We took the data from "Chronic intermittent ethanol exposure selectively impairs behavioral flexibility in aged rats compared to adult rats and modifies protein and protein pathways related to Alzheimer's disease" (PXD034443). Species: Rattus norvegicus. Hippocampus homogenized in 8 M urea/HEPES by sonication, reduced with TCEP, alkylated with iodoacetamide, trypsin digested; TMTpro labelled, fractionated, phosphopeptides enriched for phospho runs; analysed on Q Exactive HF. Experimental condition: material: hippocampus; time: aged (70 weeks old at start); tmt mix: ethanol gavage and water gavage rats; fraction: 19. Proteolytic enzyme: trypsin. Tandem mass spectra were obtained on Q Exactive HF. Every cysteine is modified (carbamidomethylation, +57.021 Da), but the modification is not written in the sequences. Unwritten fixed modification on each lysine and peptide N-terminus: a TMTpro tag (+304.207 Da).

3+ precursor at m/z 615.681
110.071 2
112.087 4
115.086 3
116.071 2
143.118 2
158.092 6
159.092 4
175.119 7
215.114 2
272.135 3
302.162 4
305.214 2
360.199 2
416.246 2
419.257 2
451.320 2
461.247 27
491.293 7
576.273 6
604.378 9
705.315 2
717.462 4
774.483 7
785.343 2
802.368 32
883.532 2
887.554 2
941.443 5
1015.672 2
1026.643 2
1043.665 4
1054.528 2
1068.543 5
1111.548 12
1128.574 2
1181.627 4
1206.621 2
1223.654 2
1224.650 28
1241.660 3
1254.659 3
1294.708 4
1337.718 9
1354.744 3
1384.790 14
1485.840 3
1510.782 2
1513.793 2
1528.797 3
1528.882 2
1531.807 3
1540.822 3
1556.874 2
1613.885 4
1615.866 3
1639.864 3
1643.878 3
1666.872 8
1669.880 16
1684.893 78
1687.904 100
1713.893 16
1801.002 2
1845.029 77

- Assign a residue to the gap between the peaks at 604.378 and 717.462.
  The spacing of 113.084 matches leucine or isoleucine (L/I), whose residue mass is 113.084.

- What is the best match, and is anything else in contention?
  WLLGLRPEDTAGGR (firm, 99%)

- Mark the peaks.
  1845.029 prec | 802.368 y8 | 461.247 y5 | 1384.790 b9 | 1111.548 y11-NH3 | 604.378 b2 | 1337.718 y13-NH3 | 175.119 y1 | 774.483 b4 | 491.293 b1 | 158.092 y1-NH3 | 576.273 y6 | 941.443 y9-NH3 | 159.092 immonium W | 717.462 b3 | 1043.665 b6 | 112.087 immonium R-NH3 | 1613.885 b12 | 1354.744 y13 | 1241.660 y12 | 272.135 y3-NH3 | 1485.840 b10 | 1556.874 b11 | 1528.882 a11 | 305.214 tag ion | 1054.528 y10-NH3 | 1026.643 b6-NH3 | 1223.654 y12-H2O | 705.315 y7 | 1128.574 y11 | 360.199 y4 | 785.343 y8-NH3 | 1015.672 a6 | 215.114 y2-NH3

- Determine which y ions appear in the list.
  y1, y4, y5, y6, y7, y8, y11, y12 and y13.